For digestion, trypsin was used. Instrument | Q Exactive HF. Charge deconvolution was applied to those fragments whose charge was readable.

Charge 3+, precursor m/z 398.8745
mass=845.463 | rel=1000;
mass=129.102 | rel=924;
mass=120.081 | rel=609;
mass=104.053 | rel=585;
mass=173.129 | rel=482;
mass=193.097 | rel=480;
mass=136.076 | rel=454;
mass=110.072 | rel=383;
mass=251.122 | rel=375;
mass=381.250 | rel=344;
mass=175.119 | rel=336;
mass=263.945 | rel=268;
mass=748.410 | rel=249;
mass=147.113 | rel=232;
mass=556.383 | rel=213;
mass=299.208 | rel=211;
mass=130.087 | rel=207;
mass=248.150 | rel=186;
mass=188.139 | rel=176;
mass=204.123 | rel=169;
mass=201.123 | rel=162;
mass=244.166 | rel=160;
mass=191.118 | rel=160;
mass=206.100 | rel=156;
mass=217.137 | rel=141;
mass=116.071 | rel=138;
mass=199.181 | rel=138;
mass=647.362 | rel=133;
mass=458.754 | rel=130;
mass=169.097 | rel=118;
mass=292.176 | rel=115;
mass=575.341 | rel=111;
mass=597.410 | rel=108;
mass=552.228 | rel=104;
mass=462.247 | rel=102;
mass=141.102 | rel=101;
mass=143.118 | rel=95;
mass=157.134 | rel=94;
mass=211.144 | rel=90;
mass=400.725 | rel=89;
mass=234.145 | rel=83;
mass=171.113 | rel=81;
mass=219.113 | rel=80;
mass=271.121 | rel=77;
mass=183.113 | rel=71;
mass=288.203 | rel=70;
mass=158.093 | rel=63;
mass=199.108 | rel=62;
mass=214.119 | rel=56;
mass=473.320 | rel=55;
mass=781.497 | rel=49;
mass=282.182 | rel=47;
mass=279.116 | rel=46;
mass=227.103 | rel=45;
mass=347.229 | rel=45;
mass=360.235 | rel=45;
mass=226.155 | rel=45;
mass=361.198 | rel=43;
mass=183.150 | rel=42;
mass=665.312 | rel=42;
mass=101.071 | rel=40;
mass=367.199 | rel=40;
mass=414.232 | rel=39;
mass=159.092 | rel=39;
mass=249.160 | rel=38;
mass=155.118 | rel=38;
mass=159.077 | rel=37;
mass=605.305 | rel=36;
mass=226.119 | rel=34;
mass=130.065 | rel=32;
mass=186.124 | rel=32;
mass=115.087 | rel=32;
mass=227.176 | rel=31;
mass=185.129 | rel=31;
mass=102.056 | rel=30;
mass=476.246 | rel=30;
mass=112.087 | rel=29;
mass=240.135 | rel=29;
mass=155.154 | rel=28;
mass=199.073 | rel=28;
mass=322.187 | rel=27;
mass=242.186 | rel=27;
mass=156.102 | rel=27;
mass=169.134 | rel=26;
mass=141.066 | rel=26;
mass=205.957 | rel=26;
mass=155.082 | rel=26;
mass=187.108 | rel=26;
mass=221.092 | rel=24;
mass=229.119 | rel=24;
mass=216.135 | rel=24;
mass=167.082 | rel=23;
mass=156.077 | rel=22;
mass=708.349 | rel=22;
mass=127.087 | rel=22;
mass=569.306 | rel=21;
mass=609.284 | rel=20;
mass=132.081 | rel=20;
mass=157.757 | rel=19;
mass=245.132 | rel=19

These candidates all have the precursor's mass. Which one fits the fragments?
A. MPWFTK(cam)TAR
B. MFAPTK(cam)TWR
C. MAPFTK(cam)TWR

(B)
Matched b and y fragment ions: 1 for A, 8 for B and 5 for C.

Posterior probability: 90%
Ion assignments: immonium M (104.05); immonium R-NH3 (112.09); immonium F (120.08); y(1)-NH3 (158.09); immonium W (159.09); y(1) (175.12); a(2) (251.12); b(2) (279.12); y(2) (361.20); y(6)-H2O^2 (414.23); y(7)^2 (458.75); y(3) (462.25); y(4) (647.36); y(5) (748.41); y(6) (845.46)